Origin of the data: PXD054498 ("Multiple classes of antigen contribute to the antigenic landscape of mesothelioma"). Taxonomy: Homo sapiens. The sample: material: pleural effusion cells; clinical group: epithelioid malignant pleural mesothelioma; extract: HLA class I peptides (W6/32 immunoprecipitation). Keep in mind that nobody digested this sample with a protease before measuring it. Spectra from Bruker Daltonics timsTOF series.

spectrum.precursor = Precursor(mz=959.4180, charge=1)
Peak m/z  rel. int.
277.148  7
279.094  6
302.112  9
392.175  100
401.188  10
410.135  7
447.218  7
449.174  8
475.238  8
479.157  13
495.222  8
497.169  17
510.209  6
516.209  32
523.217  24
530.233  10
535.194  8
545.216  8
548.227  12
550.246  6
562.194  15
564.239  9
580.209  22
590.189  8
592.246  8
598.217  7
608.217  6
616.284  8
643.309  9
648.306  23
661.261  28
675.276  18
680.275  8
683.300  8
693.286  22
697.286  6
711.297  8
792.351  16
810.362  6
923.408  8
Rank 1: IYDMSTVM
Probability correct: 0.99
Not ruled out: none
Molecular formula: C41H66N8O14S2; Theoretical neutral mass: 958.4140 Da; Bond coverage: 5 of 7; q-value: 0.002; Source protein: Splicing factor 3B subunit 2 (SF3B2, Q13435); Position in protein: 805-812; Organism: Homo sapiens; Order not shown by the fragments: I1-Y2, S5-T6
Ion assignments:
  277.15 b_2
  392.18 b_3
  410.14 YDM internal
  495.22 a_4
  497.17 YDMS internal
  523.22 b_4
  550.25 y_5-H2O
  592.25 b_5-H2O
  683.30 a_6
  693.29 b_6-H2O
  711.30 b_6
  792.35 b_7-H2O
  810.36 b_7